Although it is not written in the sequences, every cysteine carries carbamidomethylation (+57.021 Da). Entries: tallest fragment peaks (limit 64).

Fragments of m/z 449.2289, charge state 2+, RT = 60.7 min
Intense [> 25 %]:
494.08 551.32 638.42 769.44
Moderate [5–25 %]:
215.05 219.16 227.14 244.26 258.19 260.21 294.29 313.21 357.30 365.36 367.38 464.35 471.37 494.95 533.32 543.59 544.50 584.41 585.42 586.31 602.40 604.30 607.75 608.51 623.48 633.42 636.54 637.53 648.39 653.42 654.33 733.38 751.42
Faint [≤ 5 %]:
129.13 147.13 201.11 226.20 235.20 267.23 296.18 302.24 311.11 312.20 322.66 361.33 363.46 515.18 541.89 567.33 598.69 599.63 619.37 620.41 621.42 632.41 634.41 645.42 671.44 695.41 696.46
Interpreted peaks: 147.13 y1; 294.29 y2; 365.36 y3; 464.35 y4; 551.32 y5; 638.42 y6; 769.44 y7; 260.21 b3; 533.32 b6; 604.30 b7; 751.42 b8; 620.41 y6-H2O; 586.31 b7-H2O; 733.38 b8-H2O
Top candidate: GAMSSVAFK (very high, 99%)
Mods: none
Elemental formula: C39H64N10O12S
Calculated mass: 896.4426 Da
Precursor error: +0.7 ppm
Bonds covered: 7 of 8
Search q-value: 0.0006
Taxon: Bdellovibrio bacteriovorus
Precursor neutral mass: 896.443 Da
Order taken from the database: G1-A2

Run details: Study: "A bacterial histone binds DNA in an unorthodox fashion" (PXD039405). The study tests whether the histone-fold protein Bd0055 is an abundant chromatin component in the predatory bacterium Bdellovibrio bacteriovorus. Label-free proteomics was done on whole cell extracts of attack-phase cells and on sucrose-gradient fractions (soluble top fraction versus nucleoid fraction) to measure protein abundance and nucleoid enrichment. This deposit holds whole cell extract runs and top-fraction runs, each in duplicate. Recorded for this sample: organism: Bdellovibrio bacteriovorus; material: cells; extract: sucrose gradient top fraction (soluble cytosolic proteins); method: LTQ Orbitrap Velos, CID, 120 min stepped gradient. Peptides were generated by digestion with trypsin. Fragmentation type: CID. MS2 resolution: low (0.5 m/z tolerance).